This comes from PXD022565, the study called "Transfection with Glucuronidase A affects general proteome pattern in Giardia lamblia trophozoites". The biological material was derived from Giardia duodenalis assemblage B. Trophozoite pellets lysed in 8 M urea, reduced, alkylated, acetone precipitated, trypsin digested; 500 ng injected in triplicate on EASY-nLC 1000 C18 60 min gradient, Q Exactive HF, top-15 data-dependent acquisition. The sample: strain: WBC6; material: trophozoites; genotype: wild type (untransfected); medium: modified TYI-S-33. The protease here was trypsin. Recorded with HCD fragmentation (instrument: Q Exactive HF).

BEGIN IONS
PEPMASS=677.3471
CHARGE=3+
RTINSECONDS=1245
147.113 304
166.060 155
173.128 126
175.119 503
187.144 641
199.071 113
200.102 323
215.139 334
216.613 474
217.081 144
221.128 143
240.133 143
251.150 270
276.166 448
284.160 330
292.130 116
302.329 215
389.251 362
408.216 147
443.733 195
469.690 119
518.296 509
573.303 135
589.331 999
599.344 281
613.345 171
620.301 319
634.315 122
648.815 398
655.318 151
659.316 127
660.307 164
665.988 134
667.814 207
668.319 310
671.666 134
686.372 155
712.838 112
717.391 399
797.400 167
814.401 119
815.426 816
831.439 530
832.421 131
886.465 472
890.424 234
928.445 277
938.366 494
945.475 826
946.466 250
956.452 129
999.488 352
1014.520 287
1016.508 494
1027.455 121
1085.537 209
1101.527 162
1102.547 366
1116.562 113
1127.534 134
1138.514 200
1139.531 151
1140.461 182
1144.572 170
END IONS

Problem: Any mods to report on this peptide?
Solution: No modification to report.

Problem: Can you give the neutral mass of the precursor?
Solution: The calculation (m/z − 1.00728) × 3 returns 2029.019 Da.

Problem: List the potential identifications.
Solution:
1. KVNGSLSEAQANNQAEITR 99%

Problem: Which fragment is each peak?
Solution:
| m/z | ion |
|---|---|
| 175.12 | y1+ |
| 187.14 | IT-CO internal |
| 199.07 | SE-H2O internal |
| 200.10 | AQ internal |
| 215.14 | IT internal |
| 217.08 | SE internal |
| 276.17 | y2+ |
| 389.25 | y3+ |
| 408.22 | b8++ |
| 443.73 | b9++ |
| 518.30 | y4+ |
| 589.33 | y5+ |
| 599.34 | b6+ |
| 648.82 | b13-NH3++ |
| 671.67 | precursor-NH3+++ |
| 686.37 | b7+ |
| 712.84 | b14-NH3++ |
| 717.39 | y6+ |
| 797.40 | b8-H2O+ |
| 814.40 | y7-NH3+ |
| 815.43 | b8+ |
| 831.44 | y7+ |
| 886.47 | b9+ |
| 928.45 | b18++ |
| 945.48 | y8+ |
| 999.49 | y9-NH3+ |
| 1014.52 | b10+ |
| 1016.51 | y9+ |
| 1127.53 | y10-NH3+ |
| 1144.57 | y10+ |

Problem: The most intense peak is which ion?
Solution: The peak at m/z 589.331 comes from y5+, that is, the last 5 residues (AEITR), charge 1+.

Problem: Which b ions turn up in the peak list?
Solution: b6, b7, b8, b9, b10 and b18.

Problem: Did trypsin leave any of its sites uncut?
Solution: 1 missed, following K1.

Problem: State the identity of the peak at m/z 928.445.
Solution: The ion at m/z 928.445 is b18++, corresponding to the first 18 residues (KVNGSLSEAQANNQAEIT), charge 2+.